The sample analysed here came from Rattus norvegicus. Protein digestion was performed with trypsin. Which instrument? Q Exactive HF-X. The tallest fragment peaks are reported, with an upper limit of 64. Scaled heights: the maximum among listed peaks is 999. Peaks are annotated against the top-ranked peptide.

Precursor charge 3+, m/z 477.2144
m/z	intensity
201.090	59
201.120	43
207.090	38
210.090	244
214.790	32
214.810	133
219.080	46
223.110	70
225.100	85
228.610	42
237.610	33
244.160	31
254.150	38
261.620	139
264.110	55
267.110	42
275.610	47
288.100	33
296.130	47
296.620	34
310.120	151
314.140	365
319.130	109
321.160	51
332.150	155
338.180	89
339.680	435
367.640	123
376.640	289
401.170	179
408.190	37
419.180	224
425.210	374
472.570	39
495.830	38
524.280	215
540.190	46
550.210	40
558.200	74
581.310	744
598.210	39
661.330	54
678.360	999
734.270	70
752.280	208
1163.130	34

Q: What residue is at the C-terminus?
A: Arginine, written R.

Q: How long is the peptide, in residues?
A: Number of residues: 13.

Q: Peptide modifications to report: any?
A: No, none to report.

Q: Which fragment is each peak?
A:
  338.180 y2 +YR
  425.210 y3 +S
  524.280 y4 +V
  581.310 y5 +G
  678.360 y6 +P
  339.680 y6 2+
  332.150 b3 +HGH
  419.180 b4 +S
  210.090 b4 2+
  550.210 b5 +M
  275.610 b5 2+
  319.130 b6 2+ +S
  752.280 b7 +D
  376.640 b7 2+
  321.160 y2-NH3
  408.190 y3-NH3
  661.330 y6-NH3
  314.140 b3-H2O
  401.170 b4-H2O
  201.090 b4-H2O 2+
  310.120 b6-H2O 2+
  734.270 b7-H2O
  367.640 b7-H2O 2+
  219.080 internal-SM
  254.150 internal-PGV

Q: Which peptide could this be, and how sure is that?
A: HGHSMSDPGVSYR (99%)